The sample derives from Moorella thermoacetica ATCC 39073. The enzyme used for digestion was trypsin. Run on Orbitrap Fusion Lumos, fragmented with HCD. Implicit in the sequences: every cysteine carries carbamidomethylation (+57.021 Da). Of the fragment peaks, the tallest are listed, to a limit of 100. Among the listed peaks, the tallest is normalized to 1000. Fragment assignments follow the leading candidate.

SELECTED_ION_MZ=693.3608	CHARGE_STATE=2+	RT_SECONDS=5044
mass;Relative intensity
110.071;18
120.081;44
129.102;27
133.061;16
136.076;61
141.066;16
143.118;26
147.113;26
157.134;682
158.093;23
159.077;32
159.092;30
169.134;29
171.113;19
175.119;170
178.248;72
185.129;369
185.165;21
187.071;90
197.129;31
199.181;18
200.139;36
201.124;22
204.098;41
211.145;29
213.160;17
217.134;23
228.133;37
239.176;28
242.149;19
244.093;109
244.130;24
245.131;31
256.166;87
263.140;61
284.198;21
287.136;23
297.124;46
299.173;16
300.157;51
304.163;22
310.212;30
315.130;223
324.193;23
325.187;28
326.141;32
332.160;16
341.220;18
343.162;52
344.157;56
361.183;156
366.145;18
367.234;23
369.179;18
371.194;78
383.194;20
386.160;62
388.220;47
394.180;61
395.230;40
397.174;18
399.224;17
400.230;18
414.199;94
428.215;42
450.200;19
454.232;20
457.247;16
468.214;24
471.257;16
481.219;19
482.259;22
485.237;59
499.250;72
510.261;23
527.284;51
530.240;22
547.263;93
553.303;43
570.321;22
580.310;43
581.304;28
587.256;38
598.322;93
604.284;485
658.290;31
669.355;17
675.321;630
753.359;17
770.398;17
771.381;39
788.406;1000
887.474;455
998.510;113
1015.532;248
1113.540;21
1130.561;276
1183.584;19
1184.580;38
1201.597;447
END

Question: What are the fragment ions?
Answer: a2 157.134; y1-17 158.093; AD-28 internal 159.077; immonium W 159.092; y1 175.119; b2 185.129; VL-28 internal 185.165; AD internal 187.071; QV-28 internal 200.139; VL internal 213.160; QV internal 228.133; LAG internal 242.149; DQ internal 244.093; b3 256.166; VLA internal 284.198; y2-17 287.136; IAD internal 300.157; y2 304.163; ADQ internal 315.130; QVL internal 341.220; DQV internal 343.162; y3-17 344.157; y3 361.183; b4 371.194; ADQV internal 414.199; IADQ internal 428.215; a5 471.257; b5 499.250; y4-17 530.240; y4 547.263; a6 570.321; b6-18 580.310; y5-17 587.256; b6 598.322; y5 604.284; y6-17 658.290; y6 675.321; y7-18 770.398; y7-17 771.381; y7 788.406; y8 887.474; y9-17 998.510; y9 1015.532; y10-17 1113.540; y10 1130.561; y11-18 1183.584; y11-17 1184.580; y11 1201.597

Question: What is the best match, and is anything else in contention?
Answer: {"AIADQVLAGWGER": "99%"}

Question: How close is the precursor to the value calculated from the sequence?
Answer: The computed m/z is 693.3622; the error is therefore -2.1 ppm.

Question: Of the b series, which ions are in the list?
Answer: b2, b3, b4, b5 and b6.

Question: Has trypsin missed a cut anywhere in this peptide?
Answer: None.

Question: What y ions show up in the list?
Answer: y1, y2, y3, y4, y5, y6, y7, y8, y9, y10 and y11.